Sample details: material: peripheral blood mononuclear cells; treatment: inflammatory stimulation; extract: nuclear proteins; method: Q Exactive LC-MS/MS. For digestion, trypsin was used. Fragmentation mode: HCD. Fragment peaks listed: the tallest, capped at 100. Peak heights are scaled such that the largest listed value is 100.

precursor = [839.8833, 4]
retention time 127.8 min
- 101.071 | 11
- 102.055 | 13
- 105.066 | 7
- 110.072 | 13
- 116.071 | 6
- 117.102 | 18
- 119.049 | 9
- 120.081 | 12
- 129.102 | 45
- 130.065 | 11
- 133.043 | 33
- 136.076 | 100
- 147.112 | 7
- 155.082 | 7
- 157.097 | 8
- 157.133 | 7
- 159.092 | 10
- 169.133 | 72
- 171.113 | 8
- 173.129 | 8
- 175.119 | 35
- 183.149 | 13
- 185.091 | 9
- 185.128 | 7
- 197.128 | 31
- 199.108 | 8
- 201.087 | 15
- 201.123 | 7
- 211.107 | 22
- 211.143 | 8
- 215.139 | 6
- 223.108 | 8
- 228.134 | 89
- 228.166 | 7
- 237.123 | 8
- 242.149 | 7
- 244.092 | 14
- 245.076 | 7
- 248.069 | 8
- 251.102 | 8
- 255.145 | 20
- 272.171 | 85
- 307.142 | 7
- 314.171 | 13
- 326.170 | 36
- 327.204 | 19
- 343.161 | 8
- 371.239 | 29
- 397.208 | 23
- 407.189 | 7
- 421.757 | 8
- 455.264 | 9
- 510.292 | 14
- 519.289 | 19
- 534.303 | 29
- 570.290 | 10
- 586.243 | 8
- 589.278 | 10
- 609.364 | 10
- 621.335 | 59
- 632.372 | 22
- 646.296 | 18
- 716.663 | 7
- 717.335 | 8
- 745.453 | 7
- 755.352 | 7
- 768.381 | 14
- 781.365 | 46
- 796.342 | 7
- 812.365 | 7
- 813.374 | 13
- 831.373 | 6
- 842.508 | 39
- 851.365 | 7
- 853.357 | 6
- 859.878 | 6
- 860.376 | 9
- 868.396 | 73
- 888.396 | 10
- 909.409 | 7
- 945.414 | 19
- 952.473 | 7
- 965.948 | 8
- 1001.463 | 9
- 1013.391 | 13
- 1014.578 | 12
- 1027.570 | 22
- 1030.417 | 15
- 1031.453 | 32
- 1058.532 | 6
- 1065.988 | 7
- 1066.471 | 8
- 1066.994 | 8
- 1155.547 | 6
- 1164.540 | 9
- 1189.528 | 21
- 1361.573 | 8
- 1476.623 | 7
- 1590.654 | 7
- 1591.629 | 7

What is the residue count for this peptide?
Number of residues: 30.

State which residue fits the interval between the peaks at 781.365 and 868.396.
The residue matching the gap of 87.031 is serine (S), residue mass 87.032.

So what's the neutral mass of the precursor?
Using (m/z − 1.00728) × 4, the mass is 3355.504 Da.

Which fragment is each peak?
mz,ion
136.076,imm(Y)
228.134,b2
272.171,y2
868.396,y7
169.133,internal PV-CO
621.335,y5
781.365,y6
326.170,internal PVE
175.119,y1
133.043,imm(C(cam))
1031.453,y8
197.128,internal PV
371.239,y3
534.303,y4
397.208,internal PVEA
211.107,b2-NH3
1189.528,y10
255.145,y2-NH3
327.204,b3
201.087,internal EA
1030.417,b9
510.292,internal PVEAL
244.092,internal QD
102.055,imm(E)
314.171,internal EAL
813.374,b7
1013.391,b9-NH3
101.071,imm(Q)
570.290,b5
860.376,y15++ M+1
1001.463,y18++
455.264,b4
248.069,internal SC(cam)
343.161,internal VQD
965.948,y17++
1361.573,y12
223.108,internal YS-CO
251.102,internal YS
851.365,y7-NH3
1590.654,y14
796.342,b7-NH3
1065.988,y19++
157.133,internal AL-CO
909.409,y16++
185.128,internal AL
859.878,y15++
853.357,b8-NH3
1155.547,y21-NH3++

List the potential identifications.
VQVQDNEGC(cam)PVEALVKDNGN(deam)GTYSC(cam)SYVPR
Probability: 0.85
Close rivals: VQVQDNEGC(cam)PVEALVKDN(deam)GNGTYSC(cam)SYVPR - 0.15
The fragments leave the site open.

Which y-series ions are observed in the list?
y1, y2, y3, y4, y5, y6, y7, y8, y10, y12, y14, y15, y16, y17, y18 and y19.

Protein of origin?
Filamin-A (FLNA, P21333), residues 709 to 738.

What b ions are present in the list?
b2, b3, b4, b5, b7 and b9.

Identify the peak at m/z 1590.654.
Ion: y14. m/z: 1590.654. Corresponds to the last 14 residues (DNGNGTYSCSYVPR), charge 1+.